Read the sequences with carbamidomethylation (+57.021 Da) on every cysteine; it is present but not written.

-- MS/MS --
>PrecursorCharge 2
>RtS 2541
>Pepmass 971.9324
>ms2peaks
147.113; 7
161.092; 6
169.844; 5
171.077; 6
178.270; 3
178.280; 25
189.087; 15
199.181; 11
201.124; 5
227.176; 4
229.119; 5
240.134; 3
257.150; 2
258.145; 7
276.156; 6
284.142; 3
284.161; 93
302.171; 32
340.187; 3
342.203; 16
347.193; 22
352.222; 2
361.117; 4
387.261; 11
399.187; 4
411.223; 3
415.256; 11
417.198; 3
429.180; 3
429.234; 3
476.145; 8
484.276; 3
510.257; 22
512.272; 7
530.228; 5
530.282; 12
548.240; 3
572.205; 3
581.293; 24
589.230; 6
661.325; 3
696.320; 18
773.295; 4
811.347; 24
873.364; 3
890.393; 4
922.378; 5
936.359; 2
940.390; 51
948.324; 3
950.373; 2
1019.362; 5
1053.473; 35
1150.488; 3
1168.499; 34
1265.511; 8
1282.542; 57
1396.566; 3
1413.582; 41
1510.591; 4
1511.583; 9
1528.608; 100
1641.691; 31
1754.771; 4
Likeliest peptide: TSLIDMNDIEDDAYAEK [very strong]
Mass error: -0.6 ppm; Explained intensity: 89%; Bonds covered: 15 of 16; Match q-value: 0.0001; Taxon: Homo sapiens; Measured neutral mass: 1941.850 Da
Ion assignments:
y_1	147.113
y_2	276.156
y_3	347.193
y_4	510.257
y_5	581.293
y_6	696.320
y_7	811.347
y_8	940.390
y_9	1053.473
y_10	1168.499
y_11	1282.542
y_12	1413.582
y_13	1528.608
y_14	1641.691
y_15	1754.771
b_2	189.087
b_3	302.171
b_4	415.256
b_5	530.282
b_6	661.325
b_8	890.393
y_2-H2O	258.145
y_8-H2O	922.378
y_10-H2O	1150.488
y_11-NH3	1265.511
y_12-NH3	1396.566
y_13-H2O	1510.591
y_13-NH3	1511.583
b_2-H2O	171.077
b_3-H2O	284.161
b_5-H2O	512.272
b_8-NH3	873.364
a_2	161.092
a_4	387.261
internal-LI-CO	199.181
internal-SL	201.124
internal-LI	227.176
internal-ID	229.119
internal-LID	342.203
internal-DMN	361.117
internal-SLID	429.234
internal-DMND	476.145

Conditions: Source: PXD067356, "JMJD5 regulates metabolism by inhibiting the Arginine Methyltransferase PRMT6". Species in the dataset: Homo sapiens and Mus musculus. Enzyme: trypsin. Precursors were fragmented using HCD; instrument: Orbitrap Fusion Lumos.